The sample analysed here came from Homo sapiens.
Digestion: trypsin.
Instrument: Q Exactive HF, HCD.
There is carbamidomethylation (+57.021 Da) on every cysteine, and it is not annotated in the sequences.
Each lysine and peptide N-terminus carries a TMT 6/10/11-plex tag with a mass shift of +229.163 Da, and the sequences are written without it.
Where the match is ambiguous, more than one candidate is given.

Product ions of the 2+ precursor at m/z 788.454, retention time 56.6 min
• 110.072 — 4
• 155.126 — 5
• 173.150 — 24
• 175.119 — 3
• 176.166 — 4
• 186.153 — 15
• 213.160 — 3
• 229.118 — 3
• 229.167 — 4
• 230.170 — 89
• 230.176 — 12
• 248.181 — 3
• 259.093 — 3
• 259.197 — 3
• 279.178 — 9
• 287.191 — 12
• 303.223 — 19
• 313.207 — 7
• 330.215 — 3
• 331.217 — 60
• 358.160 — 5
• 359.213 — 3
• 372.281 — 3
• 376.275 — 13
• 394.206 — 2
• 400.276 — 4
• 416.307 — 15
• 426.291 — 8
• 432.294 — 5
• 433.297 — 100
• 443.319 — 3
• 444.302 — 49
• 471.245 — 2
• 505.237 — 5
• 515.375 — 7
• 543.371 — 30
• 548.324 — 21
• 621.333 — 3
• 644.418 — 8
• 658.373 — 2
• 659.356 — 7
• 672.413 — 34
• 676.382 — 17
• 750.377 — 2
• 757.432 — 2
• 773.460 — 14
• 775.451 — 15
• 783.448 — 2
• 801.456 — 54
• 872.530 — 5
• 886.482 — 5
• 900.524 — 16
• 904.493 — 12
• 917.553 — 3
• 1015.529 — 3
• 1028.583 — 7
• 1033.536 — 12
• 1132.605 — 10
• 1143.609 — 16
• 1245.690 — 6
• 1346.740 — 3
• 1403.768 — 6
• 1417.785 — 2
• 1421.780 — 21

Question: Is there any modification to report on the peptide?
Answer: No reportable modification.

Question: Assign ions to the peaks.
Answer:
- y2, 433.297
- tag ion, 230.170
- b1, 331.217
- b5, 801.456
- b2, 444.302
- b4, 672.413
- b3, 543.371
- y3, 548.324
- a1, 303.223
- y4, 676.382
- b8, 1143.609
- b6, 900.524
- a2, 416.307
- y5, 775.451
- a5, 773.460
- y1, 376.275
- y7, 1033.536
- y6, 904.493
- y8, 1132.605
- b2-H2O, 426.291
- a4, 644.418
- y4-NH3, 659.356
- a3, 515.375
- b7, 1028.583
- y9, 1245.690
- a6, 872.530
- internal VEE, 358.160
- y6-H2O, 886.482
- internal EE, 259.093
- y7-H2O, 1015.529
- internal VE, 229.118
- internal IV, 213.160
- y4-H2O, 658.373
- b5-H2O, 783.448
- internal IVEE, 471.245

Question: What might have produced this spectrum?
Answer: TIVEEVQDGK
Certainty: 99%